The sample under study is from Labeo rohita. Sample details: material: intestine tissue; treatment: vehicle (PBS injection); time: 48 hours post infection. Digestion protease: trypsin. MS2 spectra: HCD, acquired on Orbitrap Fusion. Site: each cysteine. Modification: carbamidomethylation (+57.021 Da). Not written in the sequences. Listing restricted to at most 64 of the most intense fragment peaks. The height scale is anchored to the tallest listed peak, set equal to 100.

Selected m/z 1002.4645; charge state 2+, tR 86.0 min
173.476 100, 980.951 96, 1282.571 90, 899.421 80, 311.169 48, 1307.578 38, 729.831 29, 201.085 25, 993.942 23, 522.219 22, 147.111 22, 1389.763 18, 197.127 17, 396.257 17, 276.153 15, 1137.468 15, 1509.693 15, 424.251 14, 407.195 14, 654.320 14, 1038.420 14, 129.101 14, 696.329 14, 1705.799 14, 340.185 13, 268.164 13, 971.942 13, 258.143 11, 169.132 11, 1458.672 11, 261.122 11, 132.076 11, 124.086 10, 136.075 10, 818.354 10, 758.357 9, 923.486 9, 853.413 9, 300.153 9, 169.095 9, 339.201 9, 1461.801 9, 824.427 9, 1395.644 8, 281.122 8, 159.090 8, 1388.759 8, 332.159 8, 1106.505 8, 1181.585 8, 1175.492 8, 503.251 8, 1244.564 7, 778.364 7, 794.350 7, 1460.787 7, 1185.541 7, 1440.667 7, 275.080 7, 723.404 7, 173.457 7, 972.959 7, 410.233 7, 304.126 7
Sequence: [+43.0058]-YPIEHGIITNWDDMEK
Confidence: 85%
Competing matches: none of these 15%
Mods: carbamylation on the N-terminus | Molecular formula: C89H130N22O29S | Calculated mass: 2002.9095 Da | Precursor error: +2.5 ppm | Bond coverage: 11 of 15 | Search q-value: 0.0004 | Measured neutral mass: 2002.914 Da
Annotated peaks: 129.101 is y1-H2O; 136.075 is Imm-Y; 147.111 is y1; 159.090 is Imm-W; 258.143 is y2-H2O; 276.153 is y2; 304.126 is b2; 340.185 is internal-PIE; 407.195 is y3; 522.219 is y4; 729.831 is y12++; 794.350 is y13++; 853.413 is b7; 899.421 is y15++; 993.942 is precursor-NH3++; 1038.420 is y8; 1181.585 is b10